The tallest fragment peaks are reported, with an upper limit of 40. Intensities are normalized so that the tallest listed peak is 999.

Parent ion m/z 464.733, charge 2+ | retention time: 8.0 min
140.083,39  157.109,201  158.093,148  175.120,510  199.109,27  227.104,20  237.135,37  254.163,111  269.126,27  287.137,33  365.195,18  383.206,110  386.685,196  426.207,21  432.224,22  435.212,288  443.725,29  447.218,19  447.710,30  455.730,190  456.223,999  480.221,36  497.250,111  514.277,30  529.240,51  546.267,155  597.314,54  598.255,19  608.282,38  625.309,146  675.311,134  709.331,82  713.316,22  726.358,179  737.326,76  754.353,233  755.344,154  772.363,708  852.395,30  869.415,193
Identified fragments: 456.223 -> p-NH3^2, 772.363 -> y6, 175.120 -> y1, 754.353 -> b6, 157.109 -> y1-H2O, 386.685 -> y6^2, 455.730 -> p-H2O^2, 726.358 -> a6, 546.267 -> y4, 755.344 -> y6-NH3, 158.093 -> y1-NH3, 625.309 -> b5, 675.311 -> y5, 497.250 -> b4, 254.163 -> b2, 383.206 -> b3, 737.326 -> b6-NH3, 597.314 -> a5, 529.240 -> y4-NH3, 608.282 -> b5-NH3, 237.135 -> b2-NH3, 480.221 -> b4-NH3, 287.137 -> y2-NH3, 199.109 -> int(PE-CO), 432.224 -> y3, 227.104 -> int(PE), 365.195 -> b3-H2O
Best match: RPENQER
Match confidence: high, 99%
Modified residues: none
Chemical formula: C36H61N15O14
Calculated monoisotopic mass: 927.4522 Da
Bonds covered: 6 of 6
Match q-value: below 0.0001
From protein: Venom dipeptidyl peptidase 4 (LOC113501552, A0A7E5WD01)
Location: 543-549
Protein's organism: Trichoplusia ni
Observed mass: 927.451 Da
Order not shown by the fragments: none

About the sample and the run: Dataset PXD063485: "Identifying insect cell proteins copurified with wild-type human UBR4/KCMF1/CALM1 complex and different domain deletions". Material from Trichoplusia ni was analysed. Conditions of this sample: strain: High Five cells; material: purified recombinant human UBR4/KCMF1/CALM1 complex with copurified insect proteins; extract: HisTrap affinity and size-exclusion purification. Protease: trypsin. Measured on Orbitrap Exploris 480 (HCD).